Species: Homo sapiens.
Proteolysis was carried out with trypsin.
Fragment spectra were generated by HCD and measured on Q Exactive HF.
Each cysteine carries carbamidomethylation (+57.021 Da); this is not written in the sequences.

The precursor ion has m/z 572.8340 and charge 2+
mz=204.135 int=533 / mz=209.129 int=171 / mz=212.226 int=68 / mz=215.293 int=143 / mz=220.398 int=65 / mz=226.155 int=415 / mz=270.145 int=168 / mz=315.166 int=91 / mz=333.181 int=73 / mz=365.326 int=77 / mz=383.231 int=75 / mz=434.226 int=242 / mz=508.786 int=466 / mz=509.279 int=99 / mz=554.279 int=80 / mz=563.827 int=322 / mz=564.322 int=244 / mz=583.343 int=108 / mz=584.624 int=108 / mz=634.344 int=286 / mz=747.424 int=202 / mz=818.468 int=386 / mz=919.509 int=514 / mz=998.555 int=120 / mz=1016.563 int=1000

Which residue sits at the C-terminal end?
Lysine (K).

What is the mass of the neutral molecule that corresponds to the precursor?
It comes to 1143.653 Da, via (m/z − 1.00728) × 2.

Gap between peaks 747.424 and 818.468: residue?
Measured gap 71.044 versus residue mass 71.037: a match to alanine (A).

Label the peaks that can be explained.
y2 = 204.135; b2-NH3 = 209.129; b2 = 226.155; internal-PTA = 270.145; y3-H2O = 315.166; y3 = 333.181; internal-PTAI = 383.231; y4 = 434.226; y9²⁺ = 508.786; precursor-H2O²⁺ = 563.827; precursor-NH3²⁺ = 564.322; internal-PTAIK[Lactyl] = 583.343; y5 = 634.344; y6 = 747.424; y7 = 818.468; y8 = 919.509; b9 = 998.555; y9 = 1016.563

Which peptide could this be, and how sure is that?
KPTAIK[Lactyl]TEGK, probability 90%